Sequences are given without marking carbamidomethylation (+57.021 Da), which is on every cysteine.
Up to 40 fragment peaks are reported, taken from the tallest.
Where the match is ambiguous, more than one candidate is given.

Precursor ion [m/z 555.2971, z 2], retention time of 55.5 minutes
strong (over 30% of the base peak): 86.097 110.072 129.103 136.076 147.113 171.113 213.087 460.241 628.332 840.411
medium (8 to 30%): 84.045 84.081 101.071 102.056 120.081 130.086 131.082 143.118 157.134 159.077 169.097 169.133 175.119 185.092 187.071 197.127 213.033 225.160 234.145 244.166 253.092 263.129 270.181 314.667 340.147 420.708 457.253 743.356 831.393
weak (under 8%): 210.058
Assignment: VAVPDPAPESK
Confidence in the match: 99%
Formula: C49H80N12O17; Monoisotopic mass: 1108.5764 Da; Precursor error: +2.9 ppm; Bond coverage: 7 of 10; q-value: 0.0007; Protein match: Protein PFC0760c-like (CELE_T12D8.9, G5EFT0); Taxon: Caenorhabditis elegans; Stretches of unproven order: V1-A2, P6-A7, P8-E9
Peaks accounted for:
84.045,Imm-E-H2O
84.081,Imm-K-NH3
102.056,Imm-E
129.103,y1-H2O
130.086,y1-NH3
143.118,a2
147.113,y1
169.097,int PA
169.133,int VP-CO
171.113,b2
185.092,int PD-CO
197.127,int VP
213.087,int PD
234.145,y2
270.181,b3
314.667,y6 2+
420.708,y8 2+
460.241,y4
628.332,y6
743.356,y7
840.411,y8

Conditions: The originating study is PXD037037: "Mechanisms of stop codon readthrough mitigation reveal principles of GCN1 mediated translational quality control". Organisms in this study: Caenorhabditis elegans and Homo sapiens. The peptides result from digestion with trypsin. The peptide ions were fragmented by HCD; the mass spectrometer was Q Exactive HF.